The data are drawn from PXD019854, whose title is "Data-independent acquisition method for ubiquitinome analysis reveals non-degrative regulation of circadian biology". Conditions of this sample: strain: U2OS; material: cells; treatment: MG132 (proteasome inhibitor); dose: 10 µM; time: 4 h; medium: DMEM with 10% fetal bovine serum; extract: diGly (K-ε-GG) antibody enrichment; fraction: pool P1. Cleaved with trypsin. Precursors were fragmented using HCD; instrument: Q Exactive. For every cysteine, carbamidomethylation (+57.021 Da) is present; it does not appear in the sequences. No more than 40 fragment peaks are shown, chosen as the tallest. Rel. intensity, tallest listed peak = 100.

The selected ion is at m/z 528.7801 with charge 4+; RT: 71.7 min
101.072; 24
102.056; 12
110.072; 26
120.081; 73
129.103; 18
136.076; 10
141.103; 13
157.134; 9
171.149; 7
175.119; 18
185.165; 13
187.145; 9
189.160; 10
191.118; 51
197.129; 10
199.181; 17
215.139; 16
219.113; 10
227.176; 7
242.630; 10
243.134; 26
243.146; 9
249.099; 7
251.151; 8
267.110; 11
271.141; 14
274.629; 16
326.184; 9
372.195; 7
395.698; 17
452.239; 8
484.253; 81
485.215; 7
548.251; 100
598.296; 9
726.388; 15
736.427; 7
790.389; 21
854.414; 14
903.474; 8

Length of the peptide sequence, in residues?
Residues: 16.

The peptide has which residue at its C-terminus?
Arginine [R].

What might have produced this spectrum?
{"AFEHLQQLELIK[GG]PM[Oxidation]ER": "very high, 99%"}

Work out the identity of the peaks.
101.072 = imm(Q), 102.056 = imm(E), 110.072 = imm(H), 120.081 = imm(F), 175.119 = y1, 191.118 = a2, 199.181 = internal-LI-CO, 215.139 = internal-LE-CO, 219.113 = b2, 227.176 = internal-LI, 242.630 = y4-CH4SO(2+), 243.134 = internal-LE, 249.099 = internal-EH-H2O, 251.151 = internal-HL, 267.110 = internal-EH, 274.629 = y4(2+), 395.698 = y5(2+), 452.239 = y6(2+), 484.253 = b8(2+), 485.215 = b4, 548.251 = y4, 598.296 = b5, 726.388 = y5-CH4SO, 790.389 = y5, 854.414 = b7, 903.474 = y6